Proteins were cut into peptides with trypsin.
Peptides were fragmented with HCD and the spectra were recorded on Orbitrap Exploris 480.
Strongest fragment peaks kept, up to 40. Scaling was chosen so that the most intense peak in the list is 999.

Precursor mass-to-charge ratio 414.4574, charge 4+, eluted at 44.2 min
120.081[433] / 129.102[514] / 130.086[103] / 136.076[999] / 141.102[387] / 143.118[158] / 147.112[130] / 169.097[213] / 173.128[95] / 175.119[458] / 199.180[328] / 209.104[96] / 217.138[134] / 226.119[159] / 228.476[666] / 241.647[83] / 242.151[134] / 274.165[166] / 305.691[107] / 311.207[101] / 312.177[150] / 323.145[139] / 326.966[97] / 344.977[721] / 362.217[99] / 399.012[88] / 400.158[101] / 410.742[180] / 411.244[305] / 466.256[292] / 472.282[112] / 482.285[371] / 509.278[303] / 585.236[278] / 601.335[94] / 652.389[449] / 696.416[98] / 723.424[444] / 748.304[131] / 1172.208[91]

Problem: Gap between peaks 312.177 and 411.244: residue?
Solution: The residue matching the gap of 99.067 is valine (V), residue mass 99.068.

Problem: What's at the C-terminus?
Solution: R, arginine.

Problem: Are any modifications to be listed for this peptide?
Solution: No, none.

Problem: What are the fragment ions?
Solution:
- 120.08: imm(F)
- 136.08: imm(Y)
- 141.10: int PA-CO
- 169.10: int PA
- 175.12: y1
- 209.10: int AH
- 226.12: int PAG
- 241.65: y4++
- 242.15: int AGL
- 274.17: y8+++
- 312.18: y2
- 323.15: b3
- 362.22: y7++
- 400.16: int HFD
- 410.74: y8++
- 411.24: y3
- 482.29: y4
- 585.24: b5
- 652.39: y6
- 723.42: y7
- 748.30: b6

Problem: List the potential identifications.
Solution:
1. NAHFDYSPAGLAVHR - 99%